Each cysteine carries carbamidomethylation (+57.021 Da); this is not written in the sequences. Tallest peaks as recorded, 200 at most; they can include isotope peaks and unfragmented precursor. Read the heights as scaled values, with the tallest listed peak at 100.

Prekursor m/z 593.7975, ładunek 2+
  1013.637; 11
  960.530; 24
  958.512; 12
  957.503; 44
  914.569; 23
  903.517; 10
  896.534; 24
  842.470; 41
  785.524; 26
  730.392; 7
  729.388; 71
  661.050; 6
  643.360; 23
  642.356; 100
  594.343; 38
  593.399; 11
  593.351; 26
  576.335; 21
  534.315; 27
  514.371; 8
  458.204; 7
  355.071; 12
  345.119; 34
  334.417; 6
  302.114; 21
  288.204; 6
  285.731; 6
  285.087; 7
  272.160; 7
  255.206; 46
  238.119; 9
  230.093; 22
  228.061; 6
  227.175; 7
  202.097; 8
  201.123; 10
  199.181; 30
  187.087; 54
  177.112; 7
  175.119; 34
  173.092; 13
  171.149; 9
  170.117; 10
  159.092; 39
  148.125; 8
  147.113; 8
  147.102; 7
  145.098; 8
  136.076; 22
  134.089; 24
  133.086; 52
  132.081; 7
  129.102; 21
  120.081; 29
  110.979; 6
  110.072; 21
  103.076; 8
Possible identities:
- [Carbamyl]-WDLSPEQIR	probable, 90%
Chemical formula: C52H79N15O17
Monoisotopic mass: 1185.5778 Da
Precursor mass error: +2.2 ppm
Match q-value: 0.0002
Measured neutral mass: 1185.580 Da
Fragment ions:
Imm-W 159.092
y1 175.119
a1 202.097
b1 230.093
y2 288.204
b2 345.119
b3 458.204
y5 642.356
y5 isotope 643.360
y6 729.388
y6 isotope 730.392
y7 842.470
y8 957.503
y8 isotope 958.512

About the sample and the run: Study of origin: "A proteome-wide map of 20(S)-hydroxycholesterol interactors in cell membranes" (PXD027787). The specimen is from Mus musculus. Experimental condition: strain: NIH3T3; material: cell lysate; extract: biotinylated 20(S)-hydroxycholesterol probe pulldown. The proteins were cleaved with trypsin. The method of fragmentation was HCD.